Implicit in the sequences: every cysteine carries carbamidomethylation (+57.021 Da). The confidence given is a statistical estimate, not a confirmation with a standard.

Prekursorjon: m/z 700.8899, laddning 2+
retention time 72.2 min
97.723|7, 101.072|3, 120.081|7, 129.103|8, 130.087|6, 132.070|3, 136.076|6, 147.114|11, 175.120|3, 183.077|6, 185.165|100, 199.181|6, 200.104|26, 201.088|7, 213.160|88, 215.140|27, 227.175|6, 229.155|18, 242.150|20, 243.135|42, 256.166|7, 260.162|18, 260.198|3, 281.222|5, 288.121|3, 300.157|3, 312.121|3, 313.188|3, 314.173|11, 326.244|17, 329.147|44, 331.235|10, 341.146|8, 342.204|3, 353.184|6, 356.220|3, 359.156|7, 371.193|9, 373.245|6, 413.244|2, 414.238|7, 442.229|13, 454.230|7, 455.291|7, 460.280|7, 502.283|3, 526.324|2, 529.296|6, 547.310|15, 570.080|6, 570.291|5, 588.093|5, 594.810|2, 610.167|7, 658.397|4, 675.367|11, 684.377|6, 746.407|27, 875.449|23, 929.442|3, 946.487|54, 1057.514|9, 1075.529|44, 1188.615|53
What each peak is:
147.114 y1+ +K
260.198 y2+ +I
331.235 y3+ +A
460.280 y4+ +E
547.310 y5+ +S
675.367 y6+ +Q
746.407 y7+ +A
875.449 y8+ +E
946.487 y9+ +A
1075.529 y10+ +E
1188.615 y11+ +L
594.810 y11++
213.160 b2+ +VI
326.244 b3+ +L
455.291 b4+ +E
526.324 b5+ +A
129.103 y1-H2O+
130.087 y1-NH3+
529.296 y5-H2O+
1057.514 y10-H2O+
185.165 a2+
183.077 internal EA-H2O
199.181 internal IL-CO
200.104 internal AQ
201.088 internal EA
215.140 internal LE-CO
227.175 internal IL
243.135 internal LE
288.121 internal SEA
314.173 internal LEA
329.147 internal EAQ
356.220 internal ILE
101.072 imm(Q)
What it could be:
* VILEAEAQSEAIK (prob. 99%)
PTMs: none
Elemental formula: C61H105N15O22
Backbone bonds with an ion: 11 of 12
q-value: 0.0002
Protein: Band 7 domain-containing protein (NEMVEDRAFT_v1g160746, A7RMZ4)

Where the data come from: Biological source: Nematostella vectensis. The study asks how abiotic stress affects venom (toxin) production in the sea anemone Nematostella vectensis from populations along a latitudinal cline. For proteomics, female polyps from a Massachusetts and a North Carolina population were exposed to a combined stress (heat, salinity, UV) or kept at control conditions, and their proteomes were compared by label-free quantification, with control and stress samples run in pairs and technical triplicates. The proteins were cleaved with trypsin. These are HCD spectra acquired on Q Exactive.